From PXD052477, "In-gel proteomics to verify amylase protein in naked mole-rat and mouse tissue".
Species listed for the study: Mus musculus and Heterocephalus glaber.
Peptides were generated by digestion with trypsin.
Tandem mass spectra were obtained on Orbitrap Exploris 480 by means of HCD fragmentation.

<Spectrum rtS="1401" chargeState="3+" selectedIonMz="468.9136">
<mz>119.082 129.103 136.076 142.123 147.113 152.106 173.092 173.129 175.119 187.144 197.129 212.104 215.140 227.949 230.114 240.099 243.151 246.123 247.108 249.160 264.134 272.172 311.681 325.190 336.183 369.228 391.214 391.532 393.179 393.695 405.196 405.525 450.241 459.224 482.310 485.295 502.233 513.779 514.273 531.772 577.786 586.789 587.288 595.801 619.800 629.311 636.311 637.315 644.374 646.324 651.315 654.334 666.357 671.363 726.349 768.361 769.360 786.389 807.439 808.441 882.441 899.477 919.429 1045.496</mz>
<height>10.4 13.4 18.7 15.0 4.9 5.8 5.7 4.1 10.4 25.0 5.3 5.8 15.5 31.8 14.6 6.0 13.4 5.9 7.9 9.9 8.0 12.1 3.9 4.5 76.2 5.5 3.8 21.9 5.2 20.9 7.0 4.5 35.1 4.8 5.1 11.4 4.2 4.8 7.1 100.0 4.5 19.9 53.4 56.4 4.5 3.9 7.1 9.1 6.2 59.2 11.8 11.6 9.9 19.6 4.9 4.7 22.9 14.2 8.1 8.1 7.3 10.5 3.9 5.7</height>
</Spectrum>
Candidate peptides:
1. LTQYIDGQ(+0.98)GRPR (98%)
Elemental formula: C60H97N19O20 | Error: +2.3 ppm | Backbone bonds with an ion: 9 of 11 | Measured neutral mass: 1403.719 Da | Order not shown by the fragments: G7-Q8, G9-R10
Fragment annotation: 136.076: Imm-Y, 175.119: y1, 187.144: a2, 197.129: b2-18, 212.104: int TQ-18, 215.140: b2, 230.114: int TQ, 243.151: y4^2, 272.172: y2, 325.190: b3-18, 336.183: y6^2, 393.179: int TQY, 393.695: y7^2, 450.241: y8^2, 485.295: y4, 531.772: y9^2, 586.789: y10-18^2, 587.288: y10-17^2, 595.801: y10^2, 637.315: y11-18^2, 646.324: y11^2, 654.334: y6-17, 671.363: y6, 769.360: y7-17, 786.389: y7, 882.441: y8-17, 899.477: y8, 1045.496: y9-17